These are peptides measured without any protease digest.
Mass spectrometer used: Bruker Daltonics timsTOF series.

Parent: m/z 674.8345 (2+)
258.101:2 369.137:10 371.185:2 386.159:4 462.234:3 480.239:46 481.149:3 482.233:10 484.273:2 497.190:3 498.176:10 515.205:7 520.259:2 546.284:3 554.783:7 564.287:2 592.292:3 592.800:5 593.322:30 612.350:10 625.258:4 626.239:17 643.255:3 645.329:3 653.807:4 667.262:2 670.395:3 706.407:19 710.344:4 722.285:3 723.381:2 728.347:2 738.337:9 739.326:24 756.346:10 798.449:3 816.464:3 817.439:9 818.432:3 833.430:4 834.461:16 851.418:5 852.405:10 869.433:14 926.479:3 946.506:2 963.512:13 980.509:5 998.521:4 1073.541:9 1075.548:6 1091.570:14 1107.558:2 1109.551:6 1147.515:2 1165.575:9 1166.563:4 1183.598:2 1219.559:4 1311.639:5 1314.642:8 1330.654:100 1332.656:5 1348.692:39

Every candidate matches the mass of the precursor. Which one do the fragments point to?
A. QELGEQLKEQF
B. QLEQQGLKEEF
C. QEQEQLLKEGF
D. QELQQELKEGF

C - QEQEQLLKEGF. Tally of matched b and y ions: 7 for A, 4 for B, 15 for C and 10 for D.

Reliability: high
Ions assigned: 258.101 (b2); 369.137 (b3-NH3); 371.185 (internal EQL); 386.159 (b3); 462.234 (y4-H2O); 480.239 (y4); 484.273 (internal EQLL); 497.190 (b4-H2O); 498.176 (b4-NH3); 515.205 (b4); 546.284 (y9²⁺); 554.783 (b9-H2O²⁺); 592.292 (b10²⁺); 593.322 (y5); 625.258 (b5-H2O); 626.239 (b5-NH3); 643.255 (b5); 706.407 (y6); 728.347 (a6); 738.337 (b6-H2O); 739.326 (b6-NH3); 756.346 (b6); 816.464 (y7-H2O); 817.439 (y7-NH3); 818.432 (y7-NH3 isotope); 834.461 (y7); 851.418 (b7-H2O); 852.405 (b7-NH3); 869.433 (b7); 963.512 (y8); 980.509 (b8-NH3); 1073.541 (y9-H2O); 1091.570 (y9); 1109.551 (b9-NH3); 1165.575 (b10-H2O); 1166.563 (b10-NH3); 1183.598 (b10)